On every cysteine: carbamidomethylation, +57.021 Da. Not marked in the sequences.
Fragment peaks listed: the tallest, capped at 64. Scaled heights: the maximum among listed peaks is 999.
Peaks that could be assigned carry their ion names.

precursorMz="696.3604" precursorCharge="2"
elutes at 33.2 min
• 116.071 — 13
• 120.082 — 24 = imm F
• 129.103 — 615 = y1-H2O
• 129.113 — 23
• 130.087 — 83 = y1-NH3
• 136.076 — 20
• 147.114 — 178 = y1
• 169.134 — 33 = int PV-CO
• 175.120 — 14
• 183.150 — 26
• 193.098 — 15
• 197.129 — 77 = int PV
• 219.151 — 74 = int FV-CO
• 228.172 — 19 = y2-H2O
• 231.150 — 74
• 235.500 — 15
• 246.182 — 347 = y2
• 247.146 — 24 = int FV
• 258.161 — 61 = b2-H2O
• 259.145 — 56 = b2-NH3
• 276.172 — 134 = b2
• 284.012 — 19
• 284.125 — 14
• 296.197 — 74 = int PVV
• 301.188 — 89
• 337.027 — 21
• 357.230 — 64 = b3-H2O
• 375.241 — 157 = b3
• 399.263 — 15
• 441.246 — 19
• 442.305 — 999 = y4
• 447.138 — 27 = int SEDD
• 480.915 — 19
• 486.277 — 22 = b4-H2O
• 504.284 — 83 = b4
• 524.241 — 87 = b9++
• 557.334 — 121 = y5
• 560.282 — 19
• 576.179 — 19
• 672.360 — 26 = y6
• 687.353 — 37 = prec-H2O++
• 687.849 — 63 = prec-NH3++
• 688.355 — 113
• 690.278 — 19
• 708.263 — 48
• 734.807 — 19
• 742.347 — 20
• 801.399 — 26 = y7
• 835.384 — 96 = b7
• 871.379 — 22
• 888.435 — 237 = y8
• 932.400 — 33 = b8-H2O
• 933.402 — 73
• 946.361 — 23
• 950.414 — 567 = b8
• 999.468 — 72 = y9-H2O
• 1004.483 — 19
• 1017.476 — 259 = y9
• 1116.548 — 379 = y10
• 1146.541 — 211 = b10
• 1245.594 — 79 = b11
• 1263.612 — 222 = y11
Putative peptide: KFVESEDDPVVK
ID confidence: confident
Lower-ranked matches: none found
PTMs: none | Chemical formula: C62H98N14O22 | Calculated monoisotopic mass: 1390.6980 Da | Precursor error: +5.9 ppm | Intensity explained: 88% | Bonds covered: 11 of 11 | Residues whose order the peaks leave open: none

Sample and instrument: The sample was obtained from Homo sapiens. Protein cleavage by trypsin. Fragmentation method: HCD.